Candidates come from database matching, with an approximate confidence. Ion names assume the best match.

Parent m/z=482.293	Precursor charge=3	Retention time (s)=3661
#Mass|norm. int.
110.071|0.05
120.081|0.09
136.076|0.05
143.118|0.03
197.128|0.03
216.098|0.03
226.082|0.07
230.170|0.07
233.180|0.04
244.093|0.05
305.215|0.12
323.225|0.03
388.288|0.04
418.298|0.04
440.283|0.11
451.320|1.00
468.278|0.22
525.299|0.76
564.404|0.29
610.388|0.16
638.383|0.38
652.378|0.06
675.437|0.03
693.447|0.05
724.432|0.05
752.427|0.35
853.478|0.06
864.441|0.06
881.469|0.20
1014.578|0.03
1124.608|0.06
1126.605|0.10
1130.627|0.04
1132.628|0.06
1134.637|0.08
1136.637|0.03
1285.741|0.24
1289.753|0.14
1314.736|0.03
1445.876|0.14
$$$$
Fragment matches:
136.08	immonium Y
216.10	int. NE-CO
226.08	int. NE-H2O
244.09	int. NE
305.22	tag ion
440.28	a1
451.32	y1
468.28	b1
525.30	b2
564.40	y2
610.39	a3
638.38	b3
675.44	y3-H2O
693.45	y3
724.43	a4
752.43	b4
853.48	a5
864.44	b5-NH3
881.47	b5
Rank 1: (tmtpro)-YGLNELK(tmtpro)
Certainty: 0.99
Close rivals: n/a
Modifications: a TMTpro tag on the N-terminus and a TMTpro tag on K7 | Formula: C54[13C]14H111N11[15N]4O18 | Cleavages seen: 6 of 6 | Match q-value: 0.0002 | Organism: Rattus norvegicus

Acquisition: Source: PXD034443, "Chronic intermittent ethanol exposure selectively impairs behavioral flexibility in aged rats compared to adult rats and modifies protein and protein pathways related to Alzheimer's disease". The sample material stems from Rattus norvegicus. Sample conditions: material: hippocampus; time: aged (70 weeks old at start); tmt mix: ethanol gavage and water gavage rats; fraction: 8. Proteins were proteolysed with trypsin. Mass spectrometer: Q Exactive HF.